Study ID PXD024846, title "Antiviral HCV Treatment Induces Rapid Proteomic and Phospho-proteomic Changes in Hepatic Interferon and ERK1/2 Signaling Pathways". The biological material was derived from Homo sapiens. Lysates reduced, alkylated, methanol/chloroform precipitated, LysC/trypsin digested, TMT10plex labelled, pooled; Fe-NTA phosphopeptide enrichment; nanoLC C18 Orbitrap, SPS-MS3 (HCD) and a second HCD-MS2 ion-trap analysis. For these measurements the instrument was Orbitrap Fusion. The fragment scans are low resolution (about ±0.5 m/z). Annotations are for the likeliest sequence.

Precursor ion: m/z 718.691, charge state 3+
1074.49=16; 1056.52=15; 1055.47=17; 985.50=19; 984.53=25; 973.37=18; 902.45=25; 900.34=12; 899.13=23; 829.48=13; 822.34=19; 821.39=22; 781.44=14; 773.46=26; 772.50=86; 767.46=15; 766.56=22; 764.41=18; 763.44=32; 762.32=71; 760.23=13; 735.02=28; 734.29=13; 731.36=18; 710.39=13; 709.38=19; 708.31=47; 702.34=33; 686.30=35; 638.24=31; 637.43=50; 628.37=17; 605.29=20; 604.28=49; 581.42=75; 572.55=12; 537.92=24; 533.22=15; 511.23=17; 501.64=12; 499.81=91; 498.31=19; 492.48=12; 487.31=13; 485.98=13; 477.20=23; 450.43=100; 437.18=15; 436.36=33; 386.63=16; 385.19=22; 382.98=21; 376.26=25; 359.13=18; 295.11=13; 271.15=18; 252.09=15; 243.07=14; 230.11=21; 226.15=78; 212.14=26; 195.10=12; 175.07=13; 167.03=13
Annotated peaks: {"y1": 175.07, "y2-NH3": 271.15, "y6++": 382.98, "y3": 385.19, "a2": 436.36, "y4": 498.31, "b3-H3PO4": 533.22, "b4-H3PO4": 604.28, "b4-H3PO4 isotope": 605.29, "p-H3PO4+++": 686.30, "b4": 702.34, "y14++": 762.32, "b6-H3PO4": 772.50, "b6-H3PO4 isotope": 773.46, "y7": 821.39, "y8": 984.53, "y8 isotope": 985.50, "y9": 1055.47}
Top candidate: [TMT6plex]-SFS[Phospho]APATQAYGHEIPLR [more likely than not, 65%]; alternatively [TMT6plex]-S[Phospho]FSAPATQAYGHEIPLR [less likely, 30%]
These differ only in where the modification sits.
Organism: Homo sapiens